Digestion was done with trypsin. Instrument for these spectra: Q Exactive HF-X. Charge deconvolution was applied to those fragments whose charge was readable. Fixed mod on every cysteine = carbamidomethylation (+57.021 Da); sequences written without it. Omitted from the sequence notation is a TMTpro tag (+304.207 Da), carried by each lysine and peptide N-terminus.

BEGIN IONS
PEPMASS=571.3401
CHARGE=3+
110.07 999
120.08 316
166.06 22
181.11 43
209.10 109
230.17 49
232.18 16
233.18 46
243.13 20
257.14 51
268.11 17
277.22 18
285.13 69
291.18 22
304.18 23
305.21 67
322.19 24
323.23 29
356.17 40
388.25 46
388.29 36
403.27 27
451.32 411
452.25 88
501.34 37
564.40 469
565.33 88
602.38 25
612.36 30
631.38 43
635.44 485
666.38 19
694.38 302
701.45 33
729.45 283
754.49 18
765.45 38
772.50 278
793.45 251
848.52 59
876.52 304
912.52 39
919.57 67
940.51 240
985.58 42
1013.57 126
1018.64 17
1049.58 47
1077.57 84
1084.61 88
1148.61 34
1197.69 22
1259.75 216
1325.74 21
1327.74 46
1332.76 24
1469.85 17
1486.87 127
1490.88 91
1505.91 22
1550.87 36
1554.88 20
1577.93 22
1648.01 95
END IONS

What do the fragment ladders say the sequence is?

Neutral precursor mass: 1710.998 Da, from m/z 571.3401 at charge 3+.

y ions: C-terminus first, starting mass water plus a proton (19.018):
y1 451.32: +432.30 = K(+304.21)
y2 564.40: +113.08 = L/I
y3 635.44: +71.04 = A
y4 772.50: +137.06 = H
y5 919.57: +147.07 = F
y6 1018.64: +99.07 = V
The whole peptide (MH+) lies 693.37 above the last y ion, matching an unresolved gap

b ions, from the N-terminus, starting at a proton (1.007):
b1 452.25: +451.24 = M(+15.99) with the terminal +304.21
b2 565.33: +113.08 = L/I
b3 694.38: +129.05 = E
b4 793.45: +99.07 = V
b5 940.51: +147.06 = F
b6 1077.57: +137.06 = H
b7 1148.61: +71.04 = A
From the final b ion to the whole peptide (MH+ minus water): 545.39 = possibly K(+304.21) + L/I

Answer: the peptide is M[+15.9949]LEVFHAIK, with calculated mass 1710.999 Da. The masses do not tell L from I, so that choice is not read from the ladders.

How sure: 0.99
Marked peaks:
m/z 110.07: imm H
m/z 635.44: y3
m/z 564.40: y2
m/z 451.32: y1
m/z 120.08: imm F
m/z 876.52: b5-64
m/z 694.38: b3
m/z 729.45: b4-64
m/z 772.50: y4
m/z 793.45: b4
m/z 940.51: b5
m/z 1013.57: b6-64
m/z 209.10: int. HA
m/z 452.25: b1
m/z 1084.61: b7-64
m/z 565.33: b2
m/z 1077.57: b6
m/z 285.13: int. FH
m/z 919.57: y5
m/z 305.21: whole tag
m/z 257.14: int. FH-28
m/z 1049.58: a6
m/z 181.11: int. HA-28
m/z 356.17: int. FHA
m/z 912.52: a5
m/z 765.45: a4
m/z 501.34: b2-64
m/z 1148.61: b7
m/z 322.19: int. HAI
m/z 1197.69: b8-64
m/z 243.13: int. LE
m/z 666.38: a3
m/z 754.49: y4-18
m/z 1018.64: y6